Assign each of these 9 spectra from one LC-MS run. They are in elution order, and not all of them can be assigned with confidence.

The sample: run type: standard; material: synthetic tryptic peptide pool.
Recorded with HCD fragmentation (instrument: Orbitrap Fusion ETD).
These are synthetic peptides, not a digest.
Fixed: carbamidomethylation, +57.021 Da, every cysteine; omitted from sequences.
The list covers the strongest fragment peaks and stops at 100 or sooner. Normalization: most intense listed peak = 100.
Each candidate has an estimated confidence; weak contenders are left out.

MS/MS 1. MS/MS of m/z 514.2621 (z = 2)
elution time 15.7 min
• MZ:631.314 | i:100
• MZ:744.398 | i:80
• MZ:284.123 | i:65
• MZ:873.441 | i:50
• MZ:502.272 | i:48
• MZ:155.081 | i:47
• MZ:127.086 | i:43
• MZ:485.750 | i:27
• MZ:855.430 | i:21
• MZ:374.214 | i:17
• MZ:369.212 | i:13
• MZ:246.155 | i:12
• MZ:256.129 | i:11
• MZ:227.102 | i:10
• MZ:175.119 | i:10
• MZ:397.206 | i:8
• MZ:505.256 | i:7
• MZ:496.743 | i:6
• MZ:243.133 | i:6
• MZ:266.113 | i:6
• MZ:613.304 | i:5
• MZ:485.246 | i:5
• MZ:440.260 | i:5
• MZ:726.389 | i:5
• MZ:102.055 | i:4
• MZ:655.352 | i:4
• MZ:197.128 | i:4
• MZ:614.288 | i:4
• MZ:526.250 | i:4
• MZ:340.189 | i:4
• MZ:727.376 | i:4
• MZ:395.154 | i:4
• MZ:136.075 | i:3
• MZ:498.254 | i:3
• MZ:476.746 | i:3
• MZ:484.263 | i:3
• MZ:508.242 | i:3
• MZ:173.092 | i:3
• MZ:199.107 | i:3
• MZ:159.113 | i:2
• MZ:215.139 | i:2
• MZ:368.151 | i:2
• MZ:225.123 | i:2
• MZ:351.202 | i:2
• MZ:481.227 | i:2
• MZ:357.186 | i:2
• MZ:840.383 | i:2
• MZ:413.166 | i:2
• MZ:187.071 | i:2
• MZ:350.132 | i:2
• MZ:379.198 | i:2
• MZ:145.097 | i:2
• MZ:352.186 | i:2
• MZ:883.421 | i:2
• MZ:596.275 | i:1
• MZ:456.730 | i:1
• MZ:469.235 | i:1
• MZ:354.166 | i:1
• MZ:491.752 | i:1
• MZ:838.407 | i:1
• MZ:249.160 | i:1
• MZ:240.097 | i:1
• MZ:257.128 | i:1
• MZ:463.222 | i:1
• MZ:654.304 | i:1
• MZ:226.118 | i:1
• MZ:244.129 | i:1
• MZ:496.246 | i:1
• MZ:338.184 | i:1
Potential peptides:
1) (-17.03)-QTALQQEAR (55%)
2) (-17.03)-QTALQEQAR (5%)
Two adjacent residues could be the other way round.
Neutral mass: 1026.510 Da
Fragment matches for the leading candidate: y1 (175.119) | y2 (246.155) | y5 (631.314) | y6 (744.398) | b3 (284.123) | b4 (397.206) | y3-H2O (357.186) | y4-H2O (485.246) | y5-H2O (613.304) | y5-NH3 (614.288) | y6-H2O (726.389) | y6-NH3 (727.376) | b3-H2O (266.113) | b4-H2O (379.198) | b5-NH3 (508.242) | a3 (256.129) | a4 (369.212) | parent-H2O^2+ (505.256) | int(TA-CO) (145.097) | int(TA-H2O) (155.081) | int(TA) (173.092) | int(QQ) (257.128) | E immonium (102.055)

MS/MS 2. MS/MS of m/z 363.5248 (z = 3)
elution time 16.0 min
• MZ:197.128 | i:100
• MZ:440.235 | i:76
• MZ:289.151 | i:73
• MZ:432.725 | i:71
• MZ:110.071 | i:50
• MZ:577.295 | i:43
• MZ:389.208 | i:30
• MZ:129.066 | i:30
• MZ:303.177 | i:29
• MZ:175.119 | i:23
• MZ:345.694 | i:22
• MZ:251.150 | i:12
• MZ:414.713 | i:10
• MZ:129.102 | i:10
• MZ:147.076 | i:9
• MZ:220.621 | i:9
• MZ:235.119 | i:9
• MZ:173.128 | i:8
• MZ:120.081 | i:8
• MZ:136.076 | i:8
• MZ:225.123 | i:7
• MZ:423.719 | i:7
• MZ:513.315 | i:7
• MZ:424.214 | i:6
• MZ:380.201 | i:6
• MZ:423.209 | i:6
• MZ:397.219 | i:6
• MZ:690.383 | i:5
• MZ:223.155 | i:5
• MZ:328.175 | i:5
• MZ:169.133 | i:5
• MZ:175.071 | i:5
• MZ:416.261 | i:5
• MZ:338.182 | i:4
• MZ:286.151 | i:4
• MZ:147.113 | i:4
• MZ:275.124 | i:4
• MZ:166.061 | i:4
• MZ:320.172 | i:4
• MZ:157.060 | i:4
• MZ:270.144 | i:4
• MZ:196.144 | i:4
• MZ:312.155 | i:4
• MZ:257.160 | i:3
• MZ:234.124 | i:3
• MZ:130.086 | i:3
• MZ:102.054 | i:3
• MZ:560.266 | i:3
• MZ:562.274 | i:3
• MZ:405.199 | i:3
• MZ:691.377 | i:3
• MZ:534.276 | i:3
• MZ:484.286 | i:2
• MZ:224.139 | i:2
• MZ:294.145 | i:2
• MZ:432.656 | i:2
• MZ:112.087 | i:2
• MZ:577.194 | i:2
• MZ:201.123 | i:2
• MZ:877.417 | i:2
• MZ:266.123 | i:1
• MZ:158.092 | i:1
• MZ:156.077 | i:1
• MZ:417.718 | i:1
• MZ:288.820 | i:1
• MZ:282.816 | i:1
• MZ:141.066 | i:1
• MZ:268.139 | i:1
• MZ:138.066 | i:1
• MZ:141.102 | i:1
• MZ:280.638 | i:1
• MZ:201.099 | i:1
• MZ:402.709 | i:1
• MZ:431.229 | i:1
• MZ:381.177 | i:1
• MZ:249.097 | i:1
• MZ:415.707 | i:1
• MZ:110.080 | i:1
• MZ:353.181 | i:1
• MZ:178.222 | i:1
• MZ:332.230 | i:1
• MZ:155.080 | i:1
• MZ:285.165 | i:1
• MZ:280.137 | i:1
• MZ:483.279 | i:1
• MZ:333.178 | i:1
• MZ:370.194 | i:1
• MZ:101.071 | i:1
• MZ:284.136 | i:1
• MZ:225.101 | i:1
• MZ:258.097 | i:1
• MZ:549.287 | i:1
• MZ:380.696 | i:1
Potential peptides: no reliable match
Neutral mass: 1087.553 Da

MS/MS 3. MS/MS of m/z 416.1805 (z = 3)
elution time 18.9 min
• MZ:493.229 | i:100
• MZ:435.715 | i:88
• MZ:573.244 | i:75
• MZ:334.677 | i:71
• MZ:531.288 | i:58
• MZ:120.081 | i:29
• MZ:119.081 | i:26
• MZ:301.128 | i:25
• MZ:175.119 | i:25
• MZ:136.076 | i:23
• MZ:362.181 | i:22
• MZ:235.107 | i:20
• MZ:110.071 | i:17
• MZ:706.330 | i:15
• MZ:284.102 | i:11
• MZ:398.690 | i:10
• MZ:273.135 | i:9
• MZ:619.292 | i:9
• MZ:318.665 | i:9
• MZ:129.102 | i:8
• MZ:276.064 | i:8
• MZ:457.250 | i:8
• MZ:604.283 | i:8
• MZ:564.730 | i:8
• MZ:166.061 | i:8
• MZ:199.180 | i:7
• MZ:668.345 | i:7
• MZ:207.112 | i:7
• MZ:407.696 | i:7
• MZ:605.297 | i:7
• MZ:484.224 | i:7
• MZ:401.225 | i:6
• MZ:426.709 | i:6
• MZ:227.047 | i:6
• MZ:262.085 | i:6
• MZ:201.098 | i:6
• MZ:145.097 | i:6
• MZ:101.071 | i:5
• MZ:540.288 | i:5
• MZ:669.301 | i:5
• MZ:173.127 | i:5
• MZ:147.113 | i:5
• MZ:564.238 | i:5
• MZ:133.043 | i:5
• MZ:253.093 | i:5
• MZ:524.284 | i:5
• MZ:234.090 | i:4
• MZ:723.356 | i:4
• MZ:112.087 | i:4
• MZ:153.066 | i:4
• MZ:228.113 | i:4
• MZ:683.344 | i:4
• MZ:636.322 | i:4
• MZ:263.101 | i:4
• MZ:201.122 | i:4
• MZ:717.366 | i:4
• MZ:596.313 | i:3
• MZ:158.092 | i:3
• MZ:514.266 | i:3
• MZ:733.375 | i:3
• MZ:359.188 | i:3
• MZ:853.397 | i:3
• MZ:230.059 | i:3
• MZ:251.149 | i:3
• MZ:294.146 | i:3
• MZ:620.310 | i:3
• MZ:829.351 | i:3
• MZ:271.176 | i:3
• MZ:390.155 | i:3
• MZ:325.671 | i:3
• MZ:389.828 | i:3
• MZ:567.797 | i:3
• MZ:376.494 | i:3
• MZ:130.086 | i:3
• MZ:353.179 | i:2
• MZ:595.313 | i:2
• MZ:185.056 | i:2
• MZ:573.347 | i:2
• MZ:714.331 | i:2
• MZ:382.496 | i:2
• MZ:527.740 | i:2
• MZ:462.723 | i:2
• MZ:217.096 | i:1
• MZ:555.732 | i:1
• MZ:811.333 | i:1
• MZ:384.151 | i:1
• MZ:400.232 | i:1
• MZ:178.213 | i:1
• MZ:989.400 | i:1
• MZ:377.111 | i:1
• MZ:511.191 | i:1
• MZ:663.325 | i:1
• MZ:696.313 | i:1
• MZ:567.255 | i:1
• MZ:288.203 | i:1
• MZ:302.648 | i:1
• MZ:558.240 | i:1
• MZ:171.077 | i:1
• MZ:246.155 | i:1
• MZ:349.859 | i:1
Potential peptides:
1) TCDFSSMSRR (80%)
Neutral mass: 1245.520 Da
Fragment matches: y1 (175.119) | y5 (636.322) | y5^2+ (318.665) | y6 (723.356) | y6^2+ (362.181) | y7^2+ (435.715) | y8^2+ (493.229) | y9^2+ (573.244) | y9^3+ (382.496) | b2 (262.085) | b3 (377.111) | y1-NH3 (158.092) | y3-NH3 (401.225) | y4-H2O (531.288) | y5-NH3 (619.292) | y6-NH3 (706.330) | y6-H2O^2+ (353.179) | y7-NH3 (853.397) | y7-H2O^2+ (426.709) | y8-H2O^2+ (484.224) | y9-H2O^2+ (564.238) | y9-NH3^2+ (564.730) | a2 (234.090) | int(FS-CO) (207.112) | int(FS-H2O) (217.096) | int(FS) (235.107) | int(DF) (263.101) | int(CD) (276.064) | R-NH3 immonium (112.087) | F immonium (120.081) | C(cam) immonium (133.043)

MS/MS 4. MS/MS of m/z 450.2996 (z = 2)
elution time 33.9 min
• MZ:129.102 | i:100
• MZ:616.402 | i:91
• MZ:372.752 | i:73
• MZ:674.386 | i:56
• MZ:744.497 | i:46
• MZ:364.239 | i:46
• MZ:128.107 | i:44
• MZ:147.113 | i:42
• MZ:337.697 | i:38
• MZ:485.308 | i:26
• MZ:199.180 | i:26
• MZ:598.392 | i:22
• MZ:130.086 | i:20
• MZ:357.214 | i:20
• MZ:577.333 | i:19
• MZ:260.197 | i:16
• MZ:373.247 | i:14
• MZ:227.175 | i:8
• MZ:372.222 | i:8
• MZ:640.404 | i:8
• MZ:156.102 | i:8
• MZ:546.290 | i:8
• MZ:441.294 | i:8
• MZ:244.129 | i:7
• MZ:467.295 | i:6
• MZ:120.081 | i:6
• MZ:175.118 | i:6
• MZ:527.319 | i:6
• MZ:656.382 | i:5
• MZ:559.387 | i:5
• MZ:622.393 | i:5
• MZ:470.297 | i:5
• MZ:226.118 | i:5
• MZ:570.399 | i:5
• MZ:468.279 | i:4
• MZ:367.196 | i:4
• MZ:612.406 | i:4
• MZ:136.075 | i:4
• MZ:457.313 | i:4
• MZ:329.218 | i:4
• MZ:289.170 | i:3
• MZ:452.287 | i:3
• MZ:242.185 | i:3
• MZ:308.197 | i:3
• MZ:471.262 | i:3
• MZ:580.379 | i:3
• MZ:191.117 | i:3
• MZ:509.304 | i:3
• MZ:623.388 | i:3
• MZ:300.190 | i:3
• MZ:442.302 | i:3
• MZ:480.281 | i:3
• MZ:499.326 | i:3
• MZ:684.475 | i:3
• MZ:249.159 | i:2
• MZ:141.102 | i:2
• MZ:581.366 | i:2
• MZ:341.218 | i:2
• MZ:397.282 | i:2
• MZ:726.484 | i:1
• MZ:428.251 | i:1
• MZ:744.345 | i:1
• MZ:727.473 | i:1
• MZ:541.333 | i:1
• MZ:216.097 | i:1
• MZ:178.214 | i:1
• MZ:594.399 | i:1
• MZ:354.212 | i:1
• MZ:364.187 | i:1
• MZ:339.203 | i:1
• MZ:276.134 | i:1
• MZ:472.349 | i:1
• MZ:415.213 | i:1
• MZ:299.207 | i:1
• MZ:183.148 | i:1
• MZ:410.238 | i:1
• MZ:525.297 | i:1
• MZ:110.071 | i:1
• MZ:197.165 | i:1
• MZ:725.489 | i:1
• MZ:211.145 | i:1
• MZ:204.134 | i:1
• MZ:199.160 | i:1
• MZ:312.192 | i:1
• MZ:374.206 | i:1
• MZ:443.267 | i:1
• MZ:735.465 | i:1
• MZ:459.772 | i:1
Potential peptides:
1) KDLLGIIK (90%)
Monoisotopic mass: 898.5852 Da
Precursor mass error: -0.6 ppm
Neutral mass: 898.585 Da
Fragment matches: y1 (147.113) | y2 (260.197) | b2 (244.129) | b3 (357.214) | b4 (470.297) | b5 (527.319) | b6 (640.404) | y1-H2O (129.102) | y1-NH3 (130.086) | y2-H2O (242.185) | b2-H2O (226.118) | b3-H2O (339.203) | b4-H2O (452.287) | b5-H2O (509.304) | b6-H2O (622.393) | b6-NH3^2+ (312.192) | a3 (329.218) | a4 (442.302) | a5 (499.326) | a6 (612.406) | parent-H2O^2+ (441.294) | b6-H2O iso1 (623.388)

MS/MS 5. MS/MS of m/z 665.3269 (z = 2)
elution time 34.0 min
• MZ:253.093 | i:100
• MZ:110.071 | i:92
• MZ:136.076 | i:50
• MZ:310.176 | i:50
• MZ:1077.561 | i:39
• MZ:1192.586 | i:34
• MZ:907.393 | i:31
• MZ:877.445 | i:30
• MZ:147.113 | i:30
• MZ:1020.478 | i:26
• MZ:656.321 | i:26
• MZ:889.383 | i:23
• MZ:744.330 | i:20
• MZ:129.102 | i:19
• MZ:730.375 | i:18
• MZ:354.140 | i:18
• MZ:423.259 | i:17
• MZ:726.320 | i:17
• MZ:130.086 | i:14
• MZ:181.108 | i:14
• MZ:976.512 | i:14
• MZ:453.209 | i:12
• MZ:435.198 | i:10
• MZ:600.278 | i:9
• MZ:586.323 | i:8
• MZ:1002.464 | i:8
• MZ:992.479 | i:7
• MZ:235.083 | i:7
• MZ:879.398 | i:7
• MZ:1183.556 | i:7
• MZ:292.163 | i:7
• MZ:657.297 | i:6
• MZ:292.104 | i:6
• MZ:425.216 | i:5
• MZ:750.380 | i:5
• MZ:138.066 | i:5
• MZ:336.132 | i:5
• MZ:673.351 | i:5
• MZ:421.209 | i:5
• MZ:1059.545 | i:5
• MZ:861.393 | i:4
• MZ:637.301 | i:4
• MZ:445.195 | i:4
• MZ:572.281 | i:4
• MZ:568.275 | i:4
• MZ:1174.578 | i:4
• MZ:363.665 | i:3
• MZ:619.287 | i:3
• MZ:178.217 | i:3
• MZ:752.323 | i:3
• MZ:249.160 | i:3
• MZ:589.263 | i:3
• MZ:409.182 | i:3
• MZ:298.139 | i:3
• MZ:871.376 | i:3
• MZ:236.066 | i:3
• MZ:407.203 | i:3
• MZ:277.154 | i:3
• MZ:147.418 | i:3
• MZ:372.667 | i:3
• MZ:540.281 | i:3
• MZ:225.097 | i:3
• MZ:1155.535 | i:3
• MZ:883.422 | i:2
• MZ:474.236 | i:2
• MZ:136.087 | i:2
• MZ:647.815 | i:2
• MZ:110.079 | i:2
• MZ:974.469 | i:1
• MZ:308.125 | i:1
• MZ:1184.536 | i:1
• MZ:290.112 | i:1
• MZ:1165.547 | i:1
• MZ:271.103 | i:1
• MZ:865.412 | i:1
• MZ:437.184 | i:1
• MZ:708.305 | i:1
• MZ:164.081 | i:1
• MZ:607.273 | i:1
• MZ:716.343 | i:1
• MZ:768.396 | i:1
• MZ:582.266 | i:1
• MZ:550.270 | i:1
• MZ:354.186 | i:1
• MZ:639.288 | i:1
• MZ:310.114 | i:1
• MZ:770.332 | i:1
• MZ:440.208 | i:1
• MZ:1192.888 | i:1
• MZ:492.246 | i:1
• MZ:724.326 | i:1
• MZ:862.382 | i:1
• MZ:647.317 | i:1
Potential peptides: unidentified
Neutral mass: 1328.639 Da

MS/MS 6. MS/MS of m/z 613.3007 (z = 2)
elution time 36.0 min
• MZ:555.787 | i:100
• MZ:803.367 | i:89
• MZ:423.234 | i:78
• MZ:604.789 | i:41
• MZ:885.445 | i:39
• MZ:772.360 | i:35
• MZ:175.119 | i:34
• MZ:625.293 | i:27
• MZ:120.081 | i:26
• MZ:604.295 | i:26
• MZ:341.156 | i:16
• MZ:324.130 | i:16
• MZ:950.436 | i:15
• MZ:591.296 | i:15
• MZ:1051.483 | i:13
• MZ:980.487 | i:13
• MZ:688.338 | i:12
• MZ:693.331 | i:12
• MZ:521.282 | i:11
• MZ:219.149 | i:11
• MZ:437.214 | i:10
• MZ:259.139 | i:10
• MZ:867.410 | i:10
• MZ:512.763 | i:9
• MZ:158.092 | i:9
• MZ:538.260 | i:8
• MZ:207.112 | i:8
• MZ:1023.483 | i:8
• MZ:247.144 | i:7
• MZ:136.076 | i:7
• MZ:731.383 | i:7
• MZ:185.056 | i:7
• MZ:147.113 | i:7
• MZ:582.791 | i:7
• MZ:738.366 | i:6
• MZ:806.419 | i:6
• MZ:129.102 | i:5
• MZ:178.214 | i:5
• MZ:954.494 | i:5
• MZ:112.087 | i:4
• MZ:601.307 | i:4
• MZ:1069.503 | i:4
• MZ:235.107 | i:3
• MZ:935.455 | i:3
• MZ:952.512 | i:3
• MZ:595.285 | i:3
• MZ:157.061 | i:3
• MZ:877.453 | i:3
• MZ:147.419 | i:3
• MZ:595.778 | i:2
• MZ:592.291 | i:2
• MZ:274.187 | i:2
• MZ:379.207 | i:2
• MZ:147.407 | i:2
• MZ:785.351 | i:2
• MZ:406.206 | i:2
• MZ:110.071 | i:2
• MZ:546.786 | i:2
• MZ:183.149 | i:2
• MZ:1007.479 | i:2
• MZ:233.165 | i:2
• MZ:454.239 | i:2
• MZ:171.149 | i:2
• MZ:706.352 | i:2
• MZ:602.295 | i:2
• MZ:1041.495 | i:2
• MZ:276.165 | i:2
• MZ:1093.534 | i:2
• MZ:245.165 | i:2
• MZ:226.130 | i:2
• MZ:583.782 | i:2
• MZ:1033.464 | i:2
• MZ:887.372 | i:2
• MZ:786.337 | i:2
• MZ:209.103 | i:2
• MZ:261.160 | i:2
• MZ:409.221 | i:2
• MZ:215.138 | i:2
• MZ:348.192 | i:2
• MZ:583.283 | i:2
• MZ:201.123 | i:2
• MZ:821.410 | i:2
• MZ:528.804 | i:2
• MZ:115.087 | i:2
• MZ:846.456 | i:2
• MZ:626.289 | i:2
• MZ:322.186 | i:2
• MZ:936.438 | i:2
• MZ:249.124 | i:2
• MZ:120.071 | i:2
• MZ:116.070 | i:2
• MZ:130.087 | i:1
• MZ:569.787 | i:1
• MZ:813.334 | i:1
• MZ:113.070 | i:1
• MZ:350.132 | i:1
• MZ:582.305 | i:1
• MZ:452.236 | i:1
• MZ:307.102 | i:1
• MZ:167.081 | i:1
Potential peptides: no peptide assigned
Neutral mass: 1224.587 Da

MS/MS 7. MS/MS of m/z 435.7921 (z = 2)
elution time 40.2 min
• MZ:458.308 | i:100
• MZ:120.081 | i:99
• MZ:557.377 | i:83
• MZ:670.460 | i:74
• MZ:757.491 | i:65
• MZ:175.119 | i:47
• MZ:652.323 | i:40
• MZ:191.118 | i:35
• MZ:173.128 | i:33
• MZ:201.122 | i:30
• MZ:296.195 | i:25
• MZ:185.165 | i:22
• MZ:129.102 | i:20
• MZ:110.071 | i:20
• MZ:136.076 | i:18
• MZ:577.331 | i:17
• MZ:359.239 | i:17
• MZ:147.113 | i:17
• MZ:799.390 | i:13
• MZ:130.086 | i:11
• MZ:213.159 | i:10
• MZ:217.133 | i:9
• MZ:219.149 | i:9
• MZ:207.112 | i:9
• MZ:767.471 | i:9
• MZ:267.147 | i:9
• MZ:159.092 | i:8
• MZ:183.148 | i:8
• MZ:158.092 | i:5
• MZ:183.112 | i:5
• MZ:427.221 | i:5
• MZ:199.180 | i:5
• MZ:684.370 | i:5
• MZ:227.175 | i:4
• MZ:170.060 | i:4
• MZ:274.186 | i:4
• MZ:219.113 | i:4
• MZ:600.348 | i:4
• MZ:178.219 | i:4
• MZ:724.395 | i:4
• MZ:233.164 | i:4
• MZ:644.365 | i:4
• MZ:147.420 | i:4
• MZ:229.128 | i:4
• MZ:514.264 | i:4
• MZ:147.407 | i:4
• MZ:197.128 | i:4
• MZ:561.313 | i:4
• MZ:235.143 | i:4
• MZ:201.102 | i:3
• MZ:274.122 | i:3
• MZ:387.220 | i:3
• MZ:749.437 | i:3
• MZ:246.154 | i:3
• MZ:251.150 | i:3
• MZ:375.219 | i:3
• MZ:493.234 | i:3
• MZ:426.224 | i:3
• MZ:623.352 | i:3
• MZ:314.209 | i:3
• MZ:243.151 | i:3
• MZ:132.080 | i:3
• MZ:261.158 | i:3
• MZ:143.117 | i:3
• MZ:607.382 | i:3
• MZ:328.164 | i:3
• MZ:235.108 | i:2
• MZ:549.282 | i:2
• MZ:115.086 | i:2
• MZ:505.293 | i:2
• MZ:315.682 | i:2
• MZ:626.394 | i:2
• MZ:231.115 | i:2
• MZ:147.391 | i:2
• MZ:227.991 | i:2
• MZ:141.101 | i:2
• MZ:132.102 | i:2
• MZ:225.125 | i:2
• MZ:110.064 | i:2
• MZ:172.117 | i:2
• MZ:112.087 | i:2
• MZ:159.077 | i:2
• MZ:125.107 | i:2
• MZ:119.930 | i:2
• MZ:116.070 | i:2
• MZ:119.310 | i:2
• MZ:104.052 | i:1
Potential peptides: unassigned
Neutral mass: 869.570 Da

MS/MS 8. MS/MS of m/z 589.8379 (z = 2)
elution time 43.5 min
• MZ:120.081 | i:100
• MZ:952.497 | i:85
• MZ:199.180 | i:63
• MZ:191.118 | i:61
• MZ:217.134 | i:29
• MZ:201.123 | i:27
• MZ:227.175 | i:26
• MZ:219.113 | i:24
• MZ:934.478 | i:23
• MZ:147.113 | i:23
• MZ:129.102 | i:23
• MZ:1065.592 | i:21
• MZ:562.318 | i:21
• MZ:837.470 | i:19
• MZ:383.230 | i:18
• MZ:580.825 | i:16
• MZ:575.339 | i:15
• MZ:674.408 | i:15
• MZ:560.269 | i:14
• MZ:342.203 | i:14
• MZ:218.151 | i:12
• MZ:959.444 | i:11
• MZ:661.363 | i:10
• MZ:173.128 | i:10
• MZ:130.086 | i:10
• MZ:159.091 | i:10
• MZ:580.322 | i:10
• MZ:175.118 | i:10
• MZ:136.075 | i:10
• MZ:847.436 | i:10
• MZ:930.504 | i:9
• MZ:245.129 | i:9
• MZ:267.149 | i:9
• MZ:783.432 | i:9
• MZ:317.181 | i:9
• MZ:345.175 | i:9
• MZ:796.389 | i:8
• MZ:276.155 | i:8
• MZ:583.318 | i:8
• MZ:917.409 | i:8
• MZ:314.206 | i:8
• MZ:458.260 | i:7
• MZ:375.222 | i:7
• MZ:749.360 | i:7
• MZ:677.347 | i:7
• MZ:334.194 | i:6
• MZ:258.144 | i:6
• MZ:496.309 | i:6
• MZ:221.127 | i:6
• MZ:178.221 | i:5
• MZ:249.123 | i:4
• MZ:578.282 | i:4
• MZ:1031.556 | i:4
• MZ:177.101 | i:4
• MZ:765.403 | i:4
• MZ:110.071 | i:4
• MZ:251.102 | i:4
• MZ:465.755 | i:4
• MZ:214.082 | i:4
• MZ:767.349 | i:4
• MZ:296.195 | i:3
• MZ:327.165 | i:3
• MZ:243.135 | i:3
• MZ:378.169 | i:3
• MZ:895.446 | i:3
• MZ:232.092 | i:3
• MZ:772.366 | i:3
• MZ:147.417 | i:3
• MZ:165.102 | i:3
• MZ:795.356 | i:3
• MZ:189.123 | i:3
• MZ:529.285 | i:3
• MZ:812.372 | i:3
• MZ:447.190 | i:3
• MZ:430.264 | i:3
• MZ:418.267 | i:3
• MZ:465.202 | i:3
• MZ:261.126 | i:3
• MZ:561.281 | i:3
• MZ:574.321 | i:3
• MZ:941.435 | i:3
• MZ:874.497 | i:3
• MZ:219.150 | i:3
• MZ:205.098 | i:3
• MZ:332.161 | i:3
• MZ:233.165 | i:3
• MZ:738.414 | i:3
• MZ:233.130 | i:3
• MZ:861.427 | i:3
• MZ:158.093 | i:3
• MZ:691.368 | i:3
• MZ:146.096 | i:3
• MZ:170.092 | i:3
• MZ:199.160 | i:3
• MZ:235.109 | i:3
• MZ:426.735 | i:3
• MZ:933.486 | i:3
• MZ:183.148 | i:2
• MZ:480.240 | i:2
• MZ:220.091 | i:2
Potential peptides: no reliable match
Neutral mass: 1177.661 Da

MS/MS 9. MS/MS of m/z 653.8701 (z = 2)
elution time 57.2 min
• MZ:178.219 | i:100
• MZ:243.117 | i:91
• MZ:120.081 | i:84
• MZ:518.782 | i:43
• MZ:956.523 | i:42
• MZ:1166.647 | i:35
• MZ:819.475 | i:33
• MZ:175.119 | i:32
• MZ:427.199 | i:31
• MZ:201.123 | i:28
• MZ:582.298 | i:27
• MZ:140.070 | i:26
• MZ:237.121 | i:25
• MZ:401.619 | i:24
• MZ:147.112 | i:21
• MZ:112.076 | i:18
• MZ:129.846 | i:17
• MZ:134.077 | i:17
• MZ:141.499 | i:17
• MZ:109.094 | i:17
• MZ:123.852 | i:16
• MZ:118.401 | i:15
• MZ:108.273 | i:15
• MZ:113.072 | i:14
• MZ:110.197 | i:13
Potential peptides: not identified
Neutral mass: 1305.726 Da